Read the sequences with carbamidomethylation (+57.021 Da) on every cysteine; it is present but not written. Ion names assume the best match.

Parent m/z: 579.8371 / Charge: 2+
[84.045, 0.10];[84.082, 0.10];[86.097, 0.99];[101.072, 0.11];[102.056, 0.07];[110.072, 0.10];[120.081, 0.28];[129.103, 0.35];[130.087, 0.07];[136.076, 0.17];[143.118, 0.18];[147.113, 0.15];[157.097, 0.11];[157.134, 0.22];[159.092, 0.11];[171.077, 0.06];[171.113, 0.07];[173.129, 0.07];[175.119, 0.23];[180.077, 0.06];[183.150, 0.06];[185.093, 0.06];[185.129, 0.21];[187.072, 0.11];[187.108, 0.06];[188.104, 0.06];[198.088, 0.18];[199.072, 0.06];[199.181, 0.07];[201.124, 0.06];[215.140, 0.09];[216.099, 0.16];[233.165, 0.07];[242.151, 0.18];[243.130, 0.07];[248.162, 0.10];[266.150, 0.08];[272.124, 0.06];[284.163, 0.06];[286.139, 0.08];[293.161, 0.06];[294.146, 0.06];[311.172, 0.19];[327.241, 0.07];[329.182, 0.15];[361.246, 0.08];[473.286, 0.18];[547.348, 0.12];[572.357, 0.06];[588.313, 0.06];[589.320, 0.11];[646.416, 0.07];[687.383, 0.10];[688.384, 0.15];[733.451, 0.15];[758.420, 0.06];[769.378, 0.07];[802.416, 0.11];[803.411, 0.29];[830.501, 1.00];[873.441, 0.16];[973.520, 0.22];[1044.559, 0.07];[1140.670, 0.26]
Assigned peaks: y1 +K at 147.113, y2 +T at 248.162, y3 +L at 361.246, y5 +SV at 547.348, y6 +V at 646.416, y7 +S at 733.451, y8 +P at 830.501, b2 +QS at 216.099, b3 +L at 329.182, y1-H2O at 129.103, y1-NH3 at 130.087, b2-H2O at 198.088, b2-NH3 at 199.072, b3-H2O at 311.172, a1 at 101.072, a2 at 188.104, internal-PSV-H2O at 266.150, internal-PSV at 284.163, immonium Q-NH3 at 84.045, immonium K-NH3 at 84.082, immonium L/I at 86.097
Ranking:
1) QSLPSVSVLTK [almost certain, 99%]
Modifications: none; Chemical formula: C51H91N13O17; Calculated monoisotopic mass: 1157.6656 Da; Precursor mass error: -5.1 ppm; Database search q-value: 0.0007; Protein match: Protein disulfide-isomerase (SMACR_00384, A0A8S8ZR77); Residues: 125-135; Protein's organism: Sordaria macrospora; Neutral mass: 1157.660 Da; Order not fixed by the main ion series: Q1-S2, S7-V8

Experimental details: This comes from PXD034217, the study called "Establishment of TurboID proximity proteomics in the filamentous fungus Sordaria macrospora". The material is from Sordaria macrospora. Sample conditions: material: mycelium; medium: Sordaria Westergaard's medium with 50 nM biotin and 40 mg/L arginine; time: 4 days growth; treatment: biotin boost 10 µM, 30 min; extract: biotin affinity purification (Strep-Tactin). Proteins were proteolysed with trypsin. These spectra were measured on Q Exactive HF. Multiply charged fragments may be listed at their singly charged m/z, since the data were charge-deconvoluted.